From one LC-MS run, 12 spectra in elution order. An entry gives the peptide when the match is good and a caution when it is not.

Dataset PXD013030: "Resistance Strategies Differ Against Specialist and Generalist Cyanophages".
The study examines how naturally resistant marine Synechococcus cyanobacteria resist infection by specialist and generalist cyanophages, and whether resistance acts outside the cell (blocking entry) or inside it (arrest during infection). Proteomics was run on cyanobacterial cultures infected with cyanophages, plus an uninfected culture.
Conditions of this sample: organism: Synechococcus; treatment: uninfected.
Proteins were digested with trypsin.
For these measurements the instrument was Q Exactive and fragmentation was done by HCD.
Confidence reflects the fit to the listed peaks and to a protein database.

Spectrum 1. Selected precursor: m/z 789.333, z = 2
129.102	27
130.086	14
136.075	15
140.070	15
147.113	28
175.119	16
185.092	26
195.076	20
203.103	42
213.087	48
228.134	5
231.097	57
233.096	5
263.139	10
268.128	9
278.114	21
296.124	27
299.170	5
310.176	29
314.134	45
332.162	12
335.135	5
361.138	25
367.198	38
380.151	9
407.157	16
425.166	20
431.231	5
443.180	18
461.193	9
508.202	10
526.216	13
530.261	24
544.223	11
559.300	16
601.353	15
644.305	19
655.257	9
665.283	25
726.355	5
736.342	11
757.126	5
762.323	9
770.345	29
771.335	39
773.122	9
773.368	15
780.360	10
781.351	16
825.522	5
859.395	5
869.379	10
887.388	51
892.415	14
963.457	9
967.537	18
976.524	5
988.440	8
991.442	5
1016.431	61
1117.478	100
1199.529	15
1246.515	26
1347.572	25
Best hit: ETTETES(+27.99)QNYGYK [probable]
Monoisotopic mass: 1576.6529 Da
Order not fixed by the main ion series: E1-T2, S7-Q8
Interpreted peaks:
  147.113 y1
  310.176 y2
  367.198 y3
  530.261 y4
  644.305 y5
  887.388 y7
  1016.431 y8
  1117.478 y9
  1246.515 y10
  1347.572 y11
  231.097 b2
  129.102 y1-H2O
  130.086 y1-NH3
  869.379 y7-H2O
  665.283 y11-H2O^2
  213.087 b2-H2O
  314.134 b3-H2O
  443.180 b4-H2O
  544.223 b5-H2O
  203.103 a2
  278.114 internal NY
  335.135 internal NYG
  136.075 Y immonium

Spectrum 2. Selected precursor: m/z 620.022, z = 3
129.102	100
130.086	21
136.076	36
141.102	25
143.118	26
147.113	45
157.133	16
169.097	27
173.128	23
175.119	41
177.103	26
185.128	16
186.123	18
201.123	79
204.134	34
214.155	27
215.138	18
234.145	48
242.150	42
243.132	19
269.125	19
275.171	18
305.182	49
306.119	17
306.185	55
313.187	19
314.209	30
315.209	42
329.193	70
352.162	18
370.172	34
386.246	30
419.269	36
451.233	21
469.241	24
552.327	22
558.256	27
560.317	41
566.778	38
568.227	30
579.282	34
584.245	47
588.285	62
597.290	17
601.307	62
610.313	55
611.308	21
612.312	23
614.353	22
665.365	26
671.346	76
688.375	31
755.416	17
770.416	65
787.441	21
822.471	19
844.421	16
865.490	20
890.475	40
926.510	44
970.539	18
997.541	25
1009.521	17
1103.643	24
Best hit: KGQAGQK(+57.02)PALTIGEFKK [outside chance] / K(+57.02)GQAGQKPALTIGEFKK [outside chance]
Interpreted peaks, assuming the first:
  147.113 y1
  822.471 y7
  1103.643 y10
  552.327 y10^2
  865.490 y16^2
  186.123 b2
  755.416 b7
  129.102 y1-H2O
  130.086 y1-NH3
  169.097 b2-NH3
  560.317 b11-H2O^2
  614.353 parent-NH3^3

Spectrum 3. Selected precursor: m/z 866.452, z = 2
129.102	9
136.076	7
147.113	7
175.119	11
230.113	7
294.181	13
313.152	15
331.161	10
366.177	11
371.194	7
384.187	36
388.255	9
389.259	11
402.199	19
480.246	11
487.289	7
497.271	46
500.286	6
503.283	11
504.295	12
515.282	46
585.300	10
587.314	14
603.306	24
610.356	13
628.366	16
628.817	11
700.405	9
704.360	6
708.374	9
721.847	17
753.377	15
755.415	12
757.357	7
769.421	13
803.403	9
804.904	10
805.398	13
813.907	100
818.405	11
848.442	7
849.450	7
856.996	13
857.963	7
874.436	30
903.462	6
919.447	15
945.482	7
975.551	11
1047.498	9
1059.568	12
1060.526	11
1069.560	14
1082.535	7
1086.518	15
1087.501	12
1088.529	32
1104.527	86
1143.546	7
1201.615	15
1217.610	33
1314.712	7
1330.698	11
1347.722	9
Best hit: SAATALIGQTNTP(+15.99)ASGGAK [outside chance]
Interpreted peaks:
  147.113 y1
  603.306 y7
  704.360 y8
  818.405 y9
  919.447 y10
  1047.498 y11
  1104.527 y12
  1217.610 y13
  1330.698 y14
  230.113 b3
  331.161 b4
  402.199 b5
  515.282 b6
  628.366 b7
  129.102 y1-H2O
  585.300 y7-H2O
  1086.518 y12-H2O
  1087.501 y12-NH3
  313.152 b4-H2O
  384.187 b5-H2O
  497.271 b6-H2O
  610.356 b7-H2O
  487.289 a6

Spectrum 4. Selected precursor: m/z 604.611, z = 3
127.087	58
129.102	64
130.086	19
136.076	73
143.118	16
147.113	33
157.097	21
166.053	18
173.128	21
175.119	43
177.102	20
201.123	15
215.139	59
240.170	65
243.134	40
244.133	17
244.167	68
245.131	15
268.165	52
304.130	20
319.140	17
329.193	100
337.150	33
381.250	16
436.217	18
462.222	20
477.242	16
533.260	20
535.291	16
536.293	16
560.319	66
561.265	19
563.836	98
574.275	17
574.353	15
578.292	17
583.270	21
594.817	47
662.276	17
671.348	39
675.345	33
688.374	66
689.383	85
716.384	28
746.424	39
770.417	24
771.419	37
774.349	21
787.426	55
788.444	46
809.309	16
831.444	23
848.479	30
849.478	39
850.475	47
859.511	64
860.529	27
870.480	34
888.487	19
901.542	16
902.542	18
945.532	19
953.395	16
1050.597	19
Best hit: (+57.02)-FPSASDM(+15.99)ESVQGSIQR [outside chance] / FPSASD(+57.02)M(+15.99)ESVQGSIQR [outside chance]
Interpreted peaks, assuming the first:
  175.119 y1
  560.319 y5
  688.374 y6
  662.276 b6
  809.309 b7
  671.348 y6-NH3
  770.417 y7-NH3
  177.102 a1

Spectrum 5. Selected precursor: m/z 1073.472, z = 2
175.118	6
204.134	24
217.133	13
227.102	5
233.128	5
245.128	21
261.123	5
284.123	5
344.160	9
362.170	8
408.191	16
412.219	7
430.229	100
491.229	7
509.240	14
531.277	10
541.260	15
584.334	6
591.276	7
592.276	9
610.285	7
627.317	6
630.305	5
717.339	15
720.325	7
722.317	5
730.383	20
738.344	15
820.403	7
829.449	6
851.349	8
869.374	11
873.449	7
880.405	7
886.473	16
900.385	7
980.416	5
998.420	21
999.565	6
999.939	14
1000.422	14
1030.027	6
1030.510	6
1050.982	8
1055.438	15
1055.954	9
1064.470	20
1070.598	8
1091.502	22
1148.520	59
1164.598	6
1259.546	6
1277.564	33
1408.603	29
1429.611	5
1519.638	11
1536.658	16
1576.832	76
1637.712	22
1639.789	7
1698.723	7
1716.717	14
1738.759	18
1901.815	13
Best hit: FPYTTQMEGPNYS(+27.99)ATPEGK [uncertain] / FPYTTQMEGPNYSAT(+27.99)PEGK [outside chance]
Interpreted peaks, assuming the first:
  204.134 y2
  430.229 y4
  531.277 y5
  717.339 y7
  880.405 y8
  1091.502 y10
  1148.520 y11
  1277.564 y12
  1408.603 y13
  1536.658 y14
  1637.712 y15
  1738.759 y16
  1901.815 y17
  999.939 y18^2
  245.128 b2
  408.191 b3
  509.240 b4
  610.285 b5
  738.344 b6
  998.420 b8
  1429.611 b12
  1716.717 b15
  412.219 y4-H2O
  1259.546 y12-H2O
  1519.638 y14-NH3
  491.229 b4-H2O
  592.276 b5-H2O
  980.416 b8-H2O
  217.133 a2
  1064.470 parent-H2O^2
  227.102 internal PE
  233.128 internal PY-CO
  261.123 internal PY
  284.123 internal EGP
  344.160 internal PYT-H2O
  362.170 internal PYT
  591.276 internal PYTTQ
  722.317 internal PYTTQM

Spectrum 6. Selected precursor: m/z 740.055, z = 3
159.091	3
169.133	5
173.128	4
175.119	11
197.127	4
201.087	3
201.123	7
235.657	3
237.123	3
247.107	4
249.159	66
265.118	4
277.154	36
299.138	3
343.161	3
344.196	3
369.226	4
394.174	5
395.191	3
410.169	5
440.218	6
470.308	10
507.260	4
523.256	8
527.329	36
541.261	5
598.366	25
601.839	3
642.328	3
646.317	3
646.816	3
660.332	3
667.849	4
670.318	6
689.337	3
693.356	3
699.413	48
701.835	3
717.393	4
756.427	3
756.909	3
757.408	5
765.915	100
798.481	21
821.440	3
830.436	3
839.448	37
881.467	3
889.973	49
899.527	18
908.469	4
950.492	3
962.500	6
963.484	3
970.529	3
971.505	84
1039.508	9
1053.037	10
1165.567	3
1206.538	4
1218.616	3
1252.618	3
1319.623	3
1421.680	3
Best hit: LYYTFPVGENLTVTAGPVVR plus a sodium ion in place of a proton (+21.982 Da), site not determined [probable]
Interpreted peaks:
  175.119 y1
  470.308 y4
  235.657 y4^2
  527.329 y5
  598.366 y6
  699.413 y7
  798.481 y8
  899.527 y9
  667.849 y13^2
  717.393 y14^2
  765.915 y15^2
  839.448 y16^2
  889.973 y17^2
  971.505 y18^2
  1053.037 y19^2
  277.154 b2
  440.218 b3
  541.261 b4
  1206.538 b10
  1319.623 b11
  756.909 y15-H2O^2
  757.408 y15-NH3^2
  830.436 y16-H2O^2
  881.467 y17-NH3^2
  962.500 y18-H2O^2
  523.256 b4-H2O
  670.318 b5-H2O
  249.159 a2
  169.133 internal PV-CO
  173.128 internal TV-CO
  197.127 internal PV
  201.123 internal TV
  237.123 internal YT-CO
  247.107 internal YT-H2O
  265.118 internal YT
  344.196 internal FPV

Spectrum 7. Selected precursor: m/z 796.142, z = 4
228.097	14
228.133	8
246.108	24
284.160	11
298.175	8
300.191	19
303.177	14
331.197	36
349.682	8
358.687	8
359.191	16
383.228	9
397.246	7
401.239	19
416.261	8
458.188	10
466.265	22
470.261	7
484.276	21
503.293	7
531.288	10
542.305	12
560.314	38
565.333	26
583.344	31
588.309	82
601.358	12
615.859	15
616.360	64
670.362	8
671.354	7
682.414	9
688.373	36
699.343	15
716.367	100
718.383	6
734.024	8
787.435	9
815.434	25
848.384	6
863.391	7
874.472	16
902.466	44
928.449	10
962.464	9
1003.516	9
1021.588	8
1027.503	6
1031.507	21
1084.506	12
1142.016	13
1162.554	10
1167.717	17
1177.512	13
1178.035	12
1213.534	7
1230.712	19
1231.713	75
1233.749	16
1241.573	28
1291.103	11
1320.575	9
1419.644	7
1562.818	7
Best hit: SVITTVVGAADSASRFPSASDMESVQGS(+27.99)IQR [uncertain] / SVITTVVGAADSASRFPSASDMES(+27.99)VQGSIQR [uncertain]
Interpreted peaks, assuming the first:
  303.177 y2
  416.261 y3
  531.288 y4
  588.309 y5
  716.367 y6
  358.687 y6^2
  815.434 y7
  902.466 y8
  1031.507 y9
  1162.554 y10
  1084.506 y20^2
  1142.016 y21^2
  1241.573 y24^2
  1291.103 y25^2
  300.191 b3
  401.239 b4
  601.358 b6
  1562.818 b16
  699.343 y6-NH3
  349.682 y6-H2O^2
  383.228 b4-H2O
  484.276 b5-H2O
  583.344 b6-H2O
  682.414 b7-H2O
  228.097 internal SAS-H2O
  228.133 internal VQ
  246.108 internal SAS
  458.188 internal PSASD

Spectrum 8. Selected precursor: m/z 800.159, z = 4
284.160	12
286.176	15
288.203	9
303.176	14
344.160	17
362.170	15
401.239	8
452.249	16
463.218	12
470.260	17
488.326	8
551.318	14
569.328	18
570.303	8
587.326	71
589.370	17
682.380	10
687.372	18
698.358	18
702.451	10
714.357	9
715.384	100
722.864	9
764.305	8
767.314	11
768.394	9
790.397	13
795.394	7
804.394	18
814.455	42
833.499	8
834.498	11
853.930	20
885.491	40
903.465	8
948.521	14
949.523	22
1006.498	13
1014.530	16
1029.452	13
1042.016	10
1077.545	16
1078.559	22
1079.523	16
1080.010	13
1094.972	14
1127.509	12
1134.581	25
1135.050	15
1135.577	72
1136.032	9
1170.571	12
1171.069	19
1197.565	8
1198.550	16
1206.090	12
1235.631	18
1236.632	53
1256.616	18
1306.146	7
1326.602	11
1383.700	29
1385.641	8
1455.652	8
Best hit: SVVTTVVTAADAAGRFPSQN(-17.03)DLEAVQGNIQR [outside chance] / SVVTTVVTAADAAGRFPSQ(-17.03)NDLEAVQGNIQR [outside chance]
Interpreted peaks, assuming the first:
  303.176 y2
  587.326 y5
  715.384 y6
  814.455 y7
  885.491 y8
  1014.530 y9
  1006.498 y18^2
  1042.016 y19^2
  1077.545 y20^2
  1135.050 y21^2
  1170.571 y22^2
  1206.090 y23^2
  804.394 y23^3
  1256.616 y24^2
  286.176 b3
  1306.146 b26^2
  570.303 y5-NH3
  698.358 y6-NH3
  1197.565 y23-NH3^2
  470.260 b5-H2O
  569.328 b6-H2O
  401.239 internal VVTT
  1171.069 y22^2 13C

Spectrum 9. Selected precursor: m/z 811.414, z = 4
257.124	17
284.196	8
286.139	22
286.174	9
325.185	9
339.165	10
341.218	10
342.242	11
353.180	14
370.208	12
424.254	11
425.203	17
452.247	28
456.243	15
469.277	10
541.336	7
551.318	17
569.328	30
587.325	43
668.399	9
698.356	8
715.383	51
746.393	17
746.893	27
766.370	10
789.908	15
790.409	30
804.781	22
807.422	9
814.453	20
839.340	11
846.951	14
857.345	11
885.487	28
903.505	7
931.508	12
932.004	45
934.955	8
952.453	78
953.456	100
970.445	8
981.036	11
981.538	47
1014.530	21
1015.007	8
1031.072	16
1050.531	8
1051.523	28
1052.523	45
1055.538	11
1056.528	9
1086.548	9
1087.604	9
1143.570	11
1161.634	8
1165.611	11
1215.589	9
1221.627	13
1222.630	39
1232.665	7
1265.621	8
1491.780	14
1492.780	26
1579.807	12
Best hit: SVVTTVVT(+27.99)AADAAGRFPSQNDLEAVQGNIQR [outside chance]
Interpreted peaks:
  587.325 y5
  715.383 y6
  814.453 y7
  885.487 y8
  1014.530 y9
  1015.007 y18^2
  1050.531 y19^2
  1052.523 y30^3
  286.174 b3
  1143.570 b12
  698.356 y6-NH3
  569.328 b6-H2O
  668.399 b7-H2O

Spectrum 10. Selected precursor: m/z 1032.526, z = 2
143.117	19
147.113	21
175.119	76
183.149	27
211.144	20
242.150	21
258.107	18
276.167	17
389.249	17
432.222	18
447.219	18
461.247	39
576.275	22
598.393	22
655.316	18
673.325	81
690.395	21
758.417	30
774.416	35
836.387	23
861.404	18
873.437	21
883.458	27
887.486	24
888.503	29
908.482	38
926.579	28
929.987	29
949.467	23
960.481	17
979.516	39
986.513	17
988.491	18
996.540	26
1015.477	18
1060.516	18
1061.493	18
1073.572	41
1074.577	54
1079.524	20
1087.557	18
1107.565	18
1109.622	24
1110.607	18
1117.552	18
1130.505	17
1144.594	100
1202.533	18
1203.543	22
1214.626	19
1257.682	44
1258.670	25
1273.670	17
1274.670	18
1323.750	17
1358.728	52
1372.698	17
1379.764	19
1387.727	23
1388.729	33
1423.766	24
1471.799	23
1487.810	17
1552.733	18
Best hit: FAMN(+0.98)GALTIGTLDGANVEIR [probable]
Monoisotopic mass: 2063.0357 Da
Order not fixed by the main ion series: F1-A6, G14-I19
Interpreted peaks:
  175.119 y1
  758.417 y7
  873.437 y8
  986.513 y9
  1087.557 y10
  1144.594 y11
  1257.682 y12
  1358.728 y13
  1471.799 y14
  1060.516 b11-H2O
  1061.493 b11-NH3
  242.150 internal GAL

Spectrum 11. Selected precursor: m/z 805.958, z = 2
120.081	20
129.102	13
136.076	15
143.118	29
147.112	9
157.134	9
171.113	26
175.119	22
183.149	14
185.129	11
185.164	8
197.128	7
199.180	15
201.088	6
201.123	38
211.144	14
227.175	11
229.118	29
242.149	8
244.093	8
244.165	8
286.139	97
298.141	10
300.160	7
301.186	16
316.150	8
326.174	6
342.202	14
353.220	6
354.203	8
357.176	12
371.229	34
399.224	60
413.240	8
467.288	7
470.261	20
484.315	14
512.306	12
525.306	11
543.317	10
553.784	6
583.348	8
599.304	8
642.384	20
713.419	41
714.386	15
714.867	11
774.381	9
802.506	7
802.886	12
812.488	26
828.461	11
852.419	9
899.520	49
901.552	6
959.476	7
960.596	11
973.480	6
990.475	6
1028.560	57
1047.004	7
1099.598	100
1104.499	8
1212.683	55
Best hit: GIDILAESVAVT(+27.99)LGPK [probable]
Monoisotopic mass: 1609.8927 Da
Order not fixed by the main ion series: G1-I2, T12-L13
Interpreted peaks:
  147.112 y1
  244.165 y2
  301.186 y3
  543.317 y5
  642.384 y6
  713.419 y7
  812.488 y8
  899.520 y9
  1028.560 y10
  1099.598 y11
  1212.683 y12
  171.113 b2
  286.139 b3
  399.224 b4
  512.306 b5
  583.348 b6
  129.102 y1-H2O
  525.306 y5-H2O
  143.118 a2
  371.229 a4
  484.315 a5
  157.134 internal LA-CO
  185.129 internal LA
  199.180 internal IL-CO
  201.088 internal AE
  201.123 internal ID-CO
  227.175 internal IL
  229.118 internal ID
  298.141 internal ESV-H2O
  316.150 internal ESV
  342.202 internal IDI
  413.240 internal DILA

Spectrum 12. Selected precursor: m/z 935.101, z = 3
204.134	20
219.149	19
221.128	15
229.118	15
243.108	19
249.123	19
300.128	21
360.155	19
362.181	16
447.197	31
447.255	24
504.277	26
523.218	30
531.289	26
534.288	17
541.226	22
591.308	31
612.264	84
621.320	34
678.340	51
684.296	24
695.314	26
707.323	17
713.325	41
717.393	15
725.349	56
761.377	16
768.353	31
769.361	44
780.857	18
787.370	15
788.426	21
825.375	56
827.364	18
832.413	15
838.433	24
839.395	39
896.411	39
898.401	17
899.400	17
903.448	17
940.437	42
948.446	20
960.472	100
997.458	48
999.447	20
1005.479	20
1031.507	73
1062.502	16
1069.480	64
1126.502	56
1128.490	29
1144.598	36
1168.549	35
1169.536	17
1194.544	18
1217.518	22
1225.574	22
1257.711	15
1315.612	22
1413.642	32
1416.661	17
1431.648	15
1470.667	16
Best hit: not identified